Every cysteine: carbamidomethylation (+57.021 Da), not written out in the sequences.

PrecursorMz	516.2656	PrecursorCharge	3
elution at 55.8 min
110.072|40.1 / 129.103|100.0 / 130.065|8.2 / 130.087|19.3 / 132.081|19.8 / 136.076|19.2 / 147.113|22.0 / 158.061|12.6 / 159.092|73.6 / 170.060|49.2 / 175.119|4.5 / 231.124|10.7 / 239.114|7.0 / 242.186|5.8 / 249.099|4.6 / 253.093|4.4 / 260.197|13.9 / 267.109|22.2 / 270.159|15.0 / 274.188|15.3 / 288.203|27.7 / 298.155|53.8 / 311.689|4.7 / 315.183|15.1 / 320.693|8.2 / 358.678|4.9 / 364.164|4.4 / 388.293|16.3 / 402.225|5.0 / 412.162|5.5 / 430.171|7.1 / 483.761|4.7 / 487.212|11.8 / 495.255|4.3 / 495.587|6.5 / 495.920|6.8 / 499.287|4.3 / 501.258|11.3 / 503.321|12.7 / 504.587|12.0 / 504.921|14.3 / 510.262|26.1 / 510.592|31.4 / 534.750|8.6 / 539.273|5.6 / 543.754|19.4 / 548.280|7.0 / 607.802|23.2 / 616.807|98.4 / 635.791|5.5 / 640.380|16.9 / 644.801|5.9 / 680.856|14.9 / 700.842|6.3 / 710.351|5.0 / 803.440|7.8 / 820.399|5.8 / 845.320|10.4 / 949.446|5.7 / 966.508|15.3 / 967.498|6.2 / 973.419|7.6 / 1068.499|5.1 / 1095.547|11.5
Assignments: y1 at 147.113, y2 at 260.197, y3 at 388.293, y4 at 503.321, y5 at 640.380, y5++ at 320.693, y6 at 803.440, y6++ at 402.225, y7 at 966.508, y7++ at 483.761, y8 at 1095.547, y8++ at 548.280, y9++ at 616.807, y10++ at 680.856, b2 at 315.183, b10++ at 700.842, y1-H2O at 129.103, y1-NH3 at 130.087, y2-H2O at 242.186, y5-H2O++ at 311.689, y8-H2O++ at 539.273, y9-H2O++ at 607.802, b2-NH3 at 298.155, b5-NH3++ at 364.164, b9-NH3++ at 635.791, precursor-H2O+++ at 510.262, precursor-NH3+++ at 510.592, int HE-CO at 239.114, int HE-H2O at 249.099, int HD at 253.093, int HE at 267.109, int HEY-H2O at 412.162, int HEY at 430.171, H immonium at 110.072, Y immonium at 136.076, W immonium at 159.092
Peptide: WKHEYYHDKLK
Est. probability: 0.99
Modified residues: none; Chemical formula: C74H103N19O18; Monoisotopic mass: 1545.7728 Da; Error: +1.4 ppm; Share of listed intensity explained: 70%; Bond coverage: 10 of 10; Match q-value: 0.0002; Protein match: 5'-3' exoribonuclease 1 (XRN1, P22147); Observed mass: 1545.775 Da; Residues whose order the peaks leave open: none

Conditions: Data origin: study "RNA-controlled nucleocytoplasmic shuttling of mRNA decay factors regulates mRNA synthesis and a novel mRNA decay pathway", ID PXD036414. Sample organism: Saccharomyces cerevisiae. The study asks how nucleocytoplasmic shuttling of the yeast mRNA decay factor Xrn1, imported by the karyopherin Kap120 through two nuclear localization sequences, controls mRNA synthesis and decay. Proteomics runs profile the interactome of FLAG-tagged Xrn1 purified from yeast. Sample details: treatment: anti-FLAG pull-down (bait Xrn1-FLAG); extract: SDS-PAGE in-gel tryptic digest. The protease here was trypsin. The fragmentation method was HCD, and the measurements were made on Q Exactive.